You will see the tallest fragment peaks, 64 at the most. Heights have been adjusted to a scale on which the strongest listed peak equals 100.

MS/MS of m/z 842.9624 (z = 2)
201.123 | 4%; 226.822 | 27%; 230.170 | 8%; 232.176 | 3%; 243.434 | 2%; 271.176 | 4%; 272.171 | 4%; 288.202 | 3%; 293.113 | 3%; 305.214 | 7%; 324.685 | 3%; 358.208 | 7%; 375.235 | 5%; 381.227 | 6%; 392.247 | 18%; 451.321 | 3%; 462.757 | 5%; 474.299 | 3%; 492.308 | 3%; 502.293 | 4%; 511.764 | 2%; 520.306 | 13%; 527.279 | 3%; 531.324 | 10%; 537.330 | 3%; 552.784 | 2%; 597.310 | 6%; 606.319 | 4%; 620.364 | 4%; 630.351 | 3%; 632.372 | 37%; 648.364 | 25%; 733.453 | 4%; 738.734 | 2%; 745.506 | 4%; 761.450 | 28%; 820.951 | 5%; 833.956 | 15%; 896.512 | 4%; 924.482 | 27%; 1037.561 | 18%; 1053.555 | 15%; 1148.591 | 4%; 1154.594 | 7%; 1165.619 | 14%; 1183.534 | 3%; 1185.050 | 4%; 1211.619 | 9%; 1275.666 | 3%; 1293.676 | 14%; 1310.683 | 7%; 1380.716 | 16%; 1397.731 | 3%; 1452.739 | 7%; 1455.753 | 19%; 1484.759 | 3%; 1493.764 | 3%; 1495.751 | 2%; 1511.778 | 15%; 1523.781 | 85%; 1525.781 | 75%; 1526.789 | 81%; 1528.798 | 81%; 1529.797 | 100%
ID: [TMTpro]-SQQLYETGVSLR (very high)
Modified residues: a TMTpro tag on the N-terminus; Molecular formula: C67[13C]7H122N18[15N]2O24; Calculated mass: 1683.9116 Da; Error: -0.8 ppm; Share of listed intensity explained: 35%; Backbone bonds with an ion: 9 of 11; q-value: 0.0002; Observed mass: 1683.910 Da; Order taken from the database: Y5-E6, L11-R12
Fragment assignments: 271.176 is y2-NH3; 288.202 is y2; 305.214 is tag ion; 358.208 is y3-NH3; 375.235 is y3; 392.247 is b1; 474.299 is y4; 492.308 is a2; 502.293 is b2-H2O; 520.306 is b2; 531.324 is y5; 620.364 is a3; 630.351 is b3-H2O; 632.372 is y6; 648.364 is b3; 733.453 is a4; 761.450 is b4; 833.956 is p-H2O 2+; 924.482 is y8; 1037.561 is y9; 1053.555 is b6; 1148.591 is y10-NH3; 1154.594 is b7; 1165.619 is y10; 1211.619 is b8; 1275.666 is y11-H2O; 1293.676 is y11; 1310.683 is b9; 1397.731 is b10; 1493.764 is b11-NH3

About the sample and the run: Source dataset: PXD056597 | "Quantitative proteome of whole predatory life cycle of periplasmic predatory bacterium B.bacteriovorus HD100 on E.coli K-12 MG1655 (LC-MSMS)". The specimen is from Bdellovibrio bacteriovorus HD100. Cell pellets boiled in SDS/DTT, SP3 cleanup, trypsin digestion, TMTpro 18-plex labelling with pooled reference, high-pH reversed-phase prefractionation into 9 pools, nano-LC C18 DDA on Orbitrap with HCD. Recorded for this sample: strain: HD100 and K-12 MG1655; material: cell pellet; genotype: wild type; medium: Ca/HEPES buffer. Cleaved with trypsin. Measured on Orbitrap Fusion Lumos.